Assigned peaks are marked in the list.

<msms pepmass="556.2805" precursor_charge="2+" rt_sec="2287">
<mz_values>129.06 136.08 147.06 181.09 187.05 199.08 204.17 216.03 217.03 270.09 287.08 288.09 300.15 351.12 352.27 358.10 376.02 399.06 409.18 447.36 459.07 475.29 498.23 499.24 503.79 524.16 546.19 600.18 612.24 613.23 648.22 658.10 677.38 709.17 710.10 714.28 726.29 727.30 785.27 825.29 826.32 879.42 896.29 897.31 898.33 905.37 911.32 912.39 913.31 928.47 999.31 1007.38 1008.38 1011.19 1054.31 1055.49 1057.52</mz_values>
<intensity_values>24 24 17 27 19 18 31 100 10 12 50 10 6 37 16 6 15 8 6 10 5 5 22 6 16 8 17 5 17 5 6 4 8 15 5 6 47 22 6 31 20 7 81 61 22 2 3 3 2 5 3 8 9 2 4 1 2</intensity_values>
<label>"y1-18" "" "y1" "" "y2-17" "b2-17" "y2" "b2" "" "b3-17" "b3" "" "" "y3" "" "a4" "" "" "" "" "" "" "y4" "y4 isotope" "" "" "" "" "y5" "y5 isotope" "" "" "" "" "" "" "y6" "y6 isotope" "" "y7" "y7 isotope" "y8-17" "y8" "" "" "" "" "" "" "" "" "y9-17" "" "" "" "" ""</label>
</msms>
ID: SQAVNNFFGK 0.99
Mods: none | Theoretical neutral mass: 1110.5458 Da | Intensity explained: 62% | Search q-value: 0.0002

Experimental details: This one is from Xenopus laevis. Sample conditions: material: egg extract; extract: biotinylated H3.3 N-terminal tail peptide pull-down, streptavidin beads. Peptides were produced with trypsin as the protease. The instrument in this experiment was Orbitrap Fusion; ions were fragmented by HCD. The fragment scans are low resolution (about ±0.5 m/z).